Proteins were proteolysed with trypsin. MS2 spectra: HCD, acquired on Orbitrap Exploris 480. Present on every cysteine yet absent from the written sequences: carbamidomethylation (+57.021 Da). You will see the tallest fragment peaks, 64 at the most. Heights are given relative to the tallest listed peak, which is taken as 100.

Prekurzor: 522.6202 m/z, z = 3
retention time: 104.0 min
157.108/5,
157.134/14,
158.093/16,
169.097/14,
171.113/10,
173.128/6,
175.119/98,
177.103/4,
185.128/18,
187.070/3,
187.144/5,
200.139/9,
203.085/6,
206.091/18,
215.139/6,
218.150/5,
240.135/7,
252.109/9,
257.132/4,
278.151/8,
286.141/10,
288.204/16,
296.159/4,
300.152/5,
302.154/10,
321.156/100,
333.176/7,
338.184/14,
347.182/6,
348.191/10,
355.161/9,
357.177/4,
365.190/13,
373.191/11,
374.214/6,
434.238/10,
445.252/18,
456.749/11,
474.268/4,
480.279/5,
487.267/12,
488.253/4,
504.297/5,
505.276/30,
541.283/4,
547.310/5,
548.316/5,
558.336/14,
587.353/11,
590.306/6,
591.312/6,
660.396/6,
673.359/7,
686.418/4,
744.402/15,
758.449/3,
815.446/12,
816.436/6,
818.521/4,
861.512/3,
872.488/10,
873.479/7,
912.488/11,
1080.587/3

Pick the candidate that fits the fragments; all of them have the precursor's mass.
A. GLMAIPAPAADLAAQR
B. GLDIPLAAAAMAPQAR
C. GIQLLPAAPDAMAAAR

Option A.

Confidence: 99%
Assigned peaks: 157.11 -> y(1)-H2O | 158.09 -> y(1)-NH3 | 171.11 -> b(2) | 175.12 -> y(1) | 240.14 -> int. APA | 302.15 -> b(3) | 355.16 -> int. PAAD | 373.19 -> b(4) | 374.21 -> y(3) | 445.25 -> y(4) | 456.75 -> y(9)(2+) | 558.34 -> y(5) | 673.36 -> y(6) | 744.40 -> y(7) | 815.45 -> y(8) | 912.49 -> y(9) | 1080.59 -> y(11)
Looks chimeric with: HNLPQLSILTLDAK (3+, m/z 521.63): 218.15 -> y(2) | 252.11 -> b(2) | 333.18 -> y(3) | 365.19 -> b(3) | 547.31 -> y(5) | 590.31 -> b(5) | 660.40 -> y(6)